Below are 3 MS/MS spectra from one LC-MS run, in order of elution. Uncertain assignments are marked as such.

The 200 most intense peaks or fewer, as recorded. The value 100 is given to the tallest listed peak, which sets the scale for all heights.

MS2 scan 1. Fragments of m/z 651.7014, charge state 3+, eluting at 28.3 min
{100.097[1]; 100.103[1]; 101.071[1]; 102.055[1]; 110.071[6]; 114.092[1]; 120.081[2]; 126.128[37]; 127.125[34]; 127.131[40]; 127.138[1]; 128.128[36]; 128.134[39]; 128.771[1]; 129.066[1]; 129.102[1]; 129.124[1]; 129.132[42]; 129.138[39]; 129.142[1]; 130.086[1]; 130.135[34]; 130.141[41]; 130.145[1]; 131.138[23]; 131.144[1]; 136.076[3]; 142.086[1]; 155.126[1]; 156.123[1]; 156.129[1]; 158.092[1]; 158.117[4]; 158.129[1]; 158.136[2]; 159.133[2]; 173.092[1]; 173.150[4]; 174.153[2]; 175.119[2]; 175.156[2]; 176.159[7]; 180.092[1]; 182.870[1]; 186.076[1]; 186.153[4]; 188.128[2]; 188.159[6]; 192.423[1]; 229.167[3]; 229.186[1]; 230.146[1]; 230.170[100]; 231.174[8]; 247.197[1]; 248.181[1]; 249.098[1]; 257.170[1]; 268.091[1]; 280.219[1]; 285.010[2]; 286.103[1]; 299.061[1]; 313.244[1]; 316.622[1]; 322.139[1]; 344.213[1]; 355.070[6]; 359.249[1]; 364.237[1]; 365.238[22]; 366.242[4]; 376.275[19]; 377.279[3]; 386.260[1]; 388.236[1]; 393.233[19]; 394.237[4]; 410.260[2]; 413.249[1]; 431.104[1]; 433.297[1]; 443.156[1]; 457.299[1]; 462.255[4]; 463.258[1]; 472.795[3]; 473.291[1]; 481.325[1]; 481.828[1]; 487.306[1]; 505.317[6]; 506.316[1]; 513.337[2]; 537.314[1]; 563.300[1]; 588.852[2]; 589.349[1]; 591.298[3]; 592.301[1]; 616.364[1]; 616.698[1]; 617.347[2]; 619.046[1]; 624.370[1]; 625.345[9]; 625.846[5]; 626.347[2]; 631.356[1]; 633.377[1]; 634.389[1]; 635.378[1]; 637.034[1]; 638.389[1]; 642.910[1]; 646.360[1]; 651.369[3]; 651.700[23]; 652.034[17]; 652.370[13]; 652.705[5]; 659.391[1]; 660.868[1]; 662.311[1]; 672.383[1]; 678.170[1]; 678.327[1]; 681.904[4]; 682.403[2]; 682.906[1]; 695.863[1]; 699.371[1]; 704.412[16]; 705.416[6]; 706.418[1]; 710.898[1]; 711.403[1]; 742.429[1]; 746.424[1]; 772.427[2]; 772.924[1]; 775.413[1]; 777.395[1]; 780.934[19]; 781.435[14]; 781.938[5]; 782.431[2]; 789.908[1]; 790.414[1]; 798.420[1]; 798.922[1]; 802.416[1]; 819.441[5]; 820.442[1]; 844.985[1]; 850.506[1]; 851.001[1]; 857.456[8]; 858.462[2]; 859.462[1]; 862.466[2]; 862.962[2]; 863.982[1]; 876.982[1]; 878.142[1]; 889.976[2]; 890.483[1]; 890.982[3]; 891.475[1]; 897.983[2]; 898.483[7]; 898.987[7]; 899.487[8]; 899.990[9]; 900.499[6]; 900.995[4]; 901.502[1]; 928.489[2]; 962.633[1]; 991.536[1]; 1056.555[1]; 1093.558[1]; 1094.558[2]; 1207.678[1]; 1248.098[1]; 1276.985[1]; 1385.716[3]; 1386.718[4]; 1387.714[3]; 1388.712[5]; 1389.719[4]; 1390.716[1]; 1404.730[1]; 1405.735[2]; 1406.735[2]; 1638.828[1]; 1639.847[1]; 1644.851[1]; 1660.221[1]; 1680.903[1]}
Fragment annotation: y1 +K[TMT6plex] 376.275, y2 +E 505.317, y3 +Q 633.377, y4 +A 704.412, y5 +D 819.441, y6^2 +K[TMT6plex] 588.852, y7^2 +V 638.389, y8^2 +S 681.904, y9^2 +E 746.424, y10^2 +S[Dehydrated] 780.934, b1 +[TMT6plex]-Y 393.233, b2 +S[Dehydrated] 462.255, b3 +E 591.298, b4 +S 678.327, b5 +V 777.395, b7^2 +K[TMT6plex]D 625.345, b8^2 +A 660.868, y1-NH3 359.249, y2-H2O 487.306, y5-NH3 802.416, y10-NH3^2 772.427, a1 365.238, a3 563.300, precursor^3 651.700, internal-S[Dehydrated]ES-H2O 268.091, internal-S[Dehydrated]ES 286.103, internal-SVK[TMT6plex]D 659.391, internal-K[TMT6plex]DAQ 672.383, Q immonium 101.071, E immonium 102.055, Y immonium 136.076, tag ion 230.170, reporter 126.128, reporter 127.125, reporter 127.131, reporter 127.138, reporter 128.128, reporter 128.134, reporter 129.124, reporter 129.132, reporter 129.138, reporter 129.142, reporter 130.135, reporter 130.141, reporter 130.145, reporter 131.138, reporter 131.144, tag ion iso1 231.174, a1 iso1 366.242, y1 iso1 377.279, b1 iso1 394.237, b2 iso1 463.258, y2 iso1 506.316, y6^2 iso1 589.349, b3 iso1 592.301, b7^2 iso1 625.846, b7^2 iso2 626.347, precursor^3 iso1 652.034, precursor^3 iso2 652.370, precursor^3 iso3 652.705, y8^2 iso1 682.403, y8^2 iso2 682.906, y4 iso1 705.416, y4 iso2 706.418, y10-NH3^2 iso1 772.924, y10^2 iso1 781.435, y10^2 iso2 781.938, y5 iso1 820.442
Candidates, best first:
* [TMT6plex]-YS[Dehydrated]ESVK[TMT6plex]DAQEK[TMT6plex] 0.75
* [TMT6plex]-YSE[Dehydrated]SVK[TMT6plex]DAQEK[TMT6plex] 0.15
Protein match: Tropomyosin beta chain (Tpm2, P58774)

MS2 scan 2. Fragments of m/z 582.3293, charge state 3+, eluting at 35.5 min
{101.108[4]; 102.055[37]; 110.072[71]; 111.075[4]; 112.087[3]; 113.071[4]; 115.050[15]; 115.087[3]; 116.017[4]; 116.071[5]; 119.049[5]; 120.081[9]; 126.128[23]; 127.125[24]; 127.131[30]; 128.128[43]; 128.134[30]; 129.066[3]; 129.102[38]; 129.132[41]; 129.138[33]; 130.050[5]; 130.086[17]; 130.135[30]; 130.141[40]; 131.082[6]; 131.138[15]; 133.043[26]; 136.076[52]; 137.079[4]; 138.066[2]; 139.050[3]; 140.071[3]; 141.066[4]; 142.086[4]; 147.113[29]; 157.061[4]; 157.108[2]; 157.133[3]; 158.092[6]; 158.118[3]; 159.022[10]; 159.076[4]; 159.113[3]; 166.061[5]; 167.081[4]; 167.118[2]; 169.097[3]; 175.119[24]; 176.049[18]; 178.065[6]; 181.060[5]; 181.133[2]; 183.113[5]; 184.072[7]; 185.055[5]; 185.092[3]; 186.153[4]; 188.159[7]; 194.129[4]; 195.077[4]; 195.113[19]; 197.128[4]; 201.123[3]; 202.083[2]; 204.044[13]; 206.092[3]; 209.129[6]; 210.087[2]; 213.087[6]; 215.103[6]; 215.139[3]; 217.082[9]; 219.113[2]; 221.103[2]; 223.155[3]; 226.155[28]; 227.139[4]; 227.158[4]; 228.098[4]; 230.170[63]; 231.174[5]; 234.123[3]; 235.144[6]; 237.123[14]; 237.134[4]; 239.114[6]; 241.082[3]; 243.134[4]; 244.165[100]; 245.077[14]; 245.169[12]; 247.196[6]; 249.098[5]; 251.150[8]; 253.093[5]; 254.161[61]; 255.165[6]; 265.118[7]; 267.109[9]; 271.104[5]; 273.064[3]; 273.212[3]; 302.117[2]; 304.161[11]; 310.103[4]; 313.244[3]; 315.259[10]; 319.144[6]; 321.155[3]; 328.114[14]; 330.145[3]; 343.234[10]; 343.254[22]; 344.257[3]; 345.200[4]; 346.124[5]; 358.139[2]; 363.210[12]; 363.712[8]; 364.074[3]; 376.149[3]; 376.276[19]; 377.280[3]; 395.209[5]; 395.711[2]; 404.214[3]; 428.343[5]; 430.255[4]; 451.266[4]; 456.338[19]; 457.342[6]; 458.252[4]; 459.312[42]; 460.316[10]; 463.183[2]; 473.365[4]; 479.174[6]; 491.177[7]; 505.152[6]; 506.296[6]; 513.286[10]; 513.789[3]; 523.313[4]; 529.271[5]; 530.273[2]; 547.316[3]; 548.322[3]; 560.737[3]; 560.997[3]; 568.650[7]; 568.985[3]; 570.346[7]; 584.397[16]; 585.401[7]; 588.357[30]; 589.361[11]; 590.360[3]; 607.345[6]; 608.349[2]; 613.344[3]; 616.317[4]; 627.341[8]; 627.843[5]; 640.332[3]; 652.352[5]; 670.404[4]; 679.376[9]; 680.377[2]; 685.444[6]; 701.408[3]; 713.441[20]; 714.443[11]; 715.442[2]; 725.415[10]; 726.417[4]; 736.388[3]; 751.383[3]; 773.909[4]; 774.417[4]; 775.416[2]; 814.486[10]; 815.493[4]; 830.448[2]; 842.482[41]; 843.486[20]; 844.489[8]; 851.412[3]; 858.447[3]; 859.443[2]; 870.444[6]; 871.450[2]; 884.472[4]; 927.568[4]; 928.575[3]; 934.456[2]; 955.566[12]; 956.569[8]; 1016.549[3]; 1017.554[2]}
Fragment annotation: y1 +K[TMT6plex] 376.276, y2 +M[Oxidation] 523.313, y3 +E 652.352, y4^2 +H 395.209, b1 +[TMT6plex]-L 343.254, b2 +L 456.338, b3 +Q 584.397, b4 +E 713.441, b5 +E 842.482, b6 +I 955.566, y2-CH4SO 459.312, y3-CH4SO 588.357, y4-CH4SO 725.415, y4-CH4SO^2 363.210, a1 315.259, a2 428.343, a4 685.444, a5 814.486, a6 927.568, E immonium 102.055, H immonium 110.072, tag ion 230.170, reporter 126.128, reporter 127.125, reporter 127.131, reporter 128.128, reporter 128.134, reporter 129.132, reporter 129.138, reporter 130.135, reporter 130.141, reporter 131.138, H immonium iso1 111.075, tag ion iso1 231.174, b1 iso1 344.257, y4-CH4SO^2 iso1 363.712, y1 iso1 377.280, y4^2 iso1 395.711, b2 iso1 457.342, y2-CH4SO iso1 460.316, b3 iso1 585.401, y3-CH4SO iso1 589.361, y3-CH4SO iso2 590.360, b4 iso1 714.443, b4 iso2 715.442, y4-CH4SO iso1 726.417, a5 iso1 815.493, b5 iso1 843.486, b5 iso2 844.489, a6 iso1 928.575, b6 iso1 956.569
Candidates, best first:
* [TMT6plex]-LLQEEIHEM[Oxidation]K[TMT6plex] as its M+1 isotope 0.99
Elemental formula: C71[13C]8H132N16[15N]2O23S
Protein match: Isoform 2 of Inhibitor of nuclear factor kappa-B kinase-interacting protein (Ikbip, Q9DBZ1-2)

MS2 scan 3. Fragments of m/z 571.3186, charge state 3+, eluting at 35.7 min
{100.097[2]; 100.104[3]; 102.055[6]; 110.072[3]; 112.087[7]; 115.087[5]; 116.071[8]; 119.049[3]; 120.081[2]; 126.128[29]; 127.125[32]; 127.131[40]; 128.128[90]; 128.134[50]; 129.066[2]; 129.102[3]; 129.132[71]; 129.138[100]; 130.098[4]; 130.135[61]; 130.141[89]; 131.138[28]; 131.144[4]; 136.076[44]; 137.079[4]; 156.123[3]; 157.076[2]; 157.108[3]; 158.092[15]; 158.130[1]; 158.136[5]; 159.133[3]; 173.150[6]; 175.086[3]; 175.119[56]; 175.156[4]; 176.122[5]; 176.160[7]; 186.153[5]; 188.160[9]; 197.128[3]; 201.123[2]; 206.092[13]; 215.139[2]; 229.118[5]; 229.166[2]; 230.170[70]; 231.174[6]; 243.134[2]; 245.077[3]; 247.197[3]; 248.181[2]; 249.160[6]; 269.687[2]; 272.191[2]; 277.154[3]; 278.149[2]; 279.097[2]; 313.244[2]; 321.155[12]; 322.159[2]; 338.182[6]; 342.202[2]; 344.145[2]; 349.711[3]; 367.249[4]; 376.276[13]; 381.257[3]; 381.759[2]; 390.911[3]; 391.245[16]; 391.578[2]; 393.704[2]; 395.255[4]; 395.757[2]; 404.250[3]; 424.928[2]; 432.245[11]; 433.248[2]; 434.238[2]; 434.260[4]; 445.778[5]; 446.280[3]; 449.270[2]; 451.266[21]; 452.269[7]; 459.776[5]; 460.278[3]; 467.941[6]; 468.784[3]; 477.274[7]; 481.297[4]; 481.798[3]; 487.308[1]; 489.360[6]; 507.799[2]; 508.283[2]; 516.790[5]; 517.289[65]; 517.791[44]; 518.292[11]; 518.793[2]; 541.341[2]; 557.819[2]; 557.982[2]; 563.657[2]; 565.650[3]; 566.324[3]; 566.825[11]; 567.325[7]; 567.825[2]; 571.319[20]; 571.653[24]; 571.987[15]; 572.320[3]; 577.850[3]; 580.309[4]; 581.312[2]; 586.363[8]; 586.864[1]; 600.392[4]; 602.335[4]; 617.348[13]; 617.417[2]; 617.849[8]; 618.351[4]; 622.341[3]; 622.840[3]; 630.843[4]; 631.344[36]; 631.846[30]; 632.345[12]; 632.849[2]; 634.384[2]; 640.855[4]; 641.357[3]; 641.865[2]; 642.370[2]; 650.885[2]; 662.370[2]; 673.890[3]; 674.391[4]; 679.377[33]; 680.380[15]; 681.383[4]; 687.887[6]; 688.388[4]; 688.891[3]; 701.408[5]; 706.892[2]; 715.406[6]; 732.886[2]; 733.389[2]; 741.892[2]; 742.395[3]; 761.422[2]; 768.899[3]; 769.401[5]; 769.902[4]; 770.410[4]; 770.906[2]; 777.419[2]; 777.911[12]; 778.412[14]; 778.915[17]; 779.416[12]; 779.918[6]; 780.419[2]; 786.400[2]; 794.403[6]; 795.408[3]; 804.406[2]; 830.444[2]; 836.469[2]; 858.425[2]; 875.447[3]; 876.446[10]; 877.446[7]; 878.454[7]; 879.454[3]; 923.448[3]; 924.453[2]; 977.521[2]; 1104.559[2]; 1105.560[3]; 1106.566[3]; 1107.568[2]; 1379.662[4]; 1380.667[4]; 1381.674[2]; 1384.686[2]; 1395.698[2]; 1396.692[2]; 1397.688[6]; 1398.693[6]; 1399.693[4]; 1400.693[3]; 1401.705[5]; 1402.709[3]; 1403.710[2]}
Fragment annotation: y1 +R 175.119, y2 +Y 338.182, y3 +L 451.266, y4 +E 580.309, y5 +V 679.377, y6 +D 794.403, y7 +E 923.448, y8^2 +K[TMT6plex] 640.855, b1 +[TMT6plex]-W[Oxidation] 432.245, b2^2 +K[TMT6plex] 395.255, b3^2 +E 459.776, b4^2 +D 517.289, b5^2 +V 566.825, b6^2 +E 631.344, b7^2 +L 687.887, y1-H2O 157.108, y1-NH3 158.092, y2-NH3 321.155, y3-NH3 434.238, b4-H2O^2 508.283, b5-H2O^2 557.819, b6-H2O^2 622.341, a1 404.250, precursor^3 571.319, internal-VE-CO 201.123, internal-EL-CO 215.139, internal-VE 229.118, internal-EL 243.134, internal-ED 245.077, internal-LY-CO 249.160, internal-LY 277.154, internal-VEL 342.202, internal-EDV 344.145, internal-K[TMT6plex]E 487.308, internal-K[TMT6plex]ED 602.335, E immonium 102.055, R-NH3 immonium 112.087, Y immonium 136.076, tag ion 230.170, reporter 126.128, reporter 127.125, reporter 127.131, reporter 128.128, reporter 128.134, reporter 129.132, reporter 129.138, reporter 130.135, reporter 130.141, reporter 131.138, reporter 131.144, Y immonium iso1 137.079, y1 iso1 176.122, tag ion iso1 231.174, y2-NH3 iso1 322.159, b2^2 iso1 395.757, b1 iso1 433.248, y3 iso1 452.269, b3^2 iso1 460.278, b4^2 iso1 517.791, b4^2 iso2 518.292, b4^2 iso3 518.793, b5^2 iso1 567.325, b5^2 iso2 567.825, precursor^3 iso1 571.653, precursor^3 iso2 571.987, precursor^3 iso3 572.320, y4 iso1 581.312, b6-H2O^2 iso1 622.840, b6^2 iso1 631.846, b6^2 iso2 632.345, b6^2 iso3 632.849, y8^2 iso1 641.357, y8^2 iso2 641.865, y8^2 iso3 642.370, y5 iso1 680.380, y5 iso2 681.383, b7^2 iso1 688.388, b7^2 iso2 688.891, y6 iso1 795.408, y7 iso1 924.453
Candidates, best first:
* [TMT6plex]-W[Oxidation]K[TMT6plex]EDVELYR 0.90
Elemental formula: C73[13C]8H124N16[15N]2O22
Protein match: Apolipoprotein A-I (Apoa1, Q00623)

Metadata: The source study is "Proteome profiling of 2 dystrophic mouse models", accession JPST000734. Species of origin: Mus musculus. The sample: strain: C57BL/6 background; material: tibialis anterior muscle; health: mixed: healthy and Duchenne muscular dystrophy models; multiplexed genotypes: wild type, mdx, mdx52 (3 mice each); fraction: IEF fraction 64. Protease: trypsin. Run on Q Exactive, fragmented with HCD.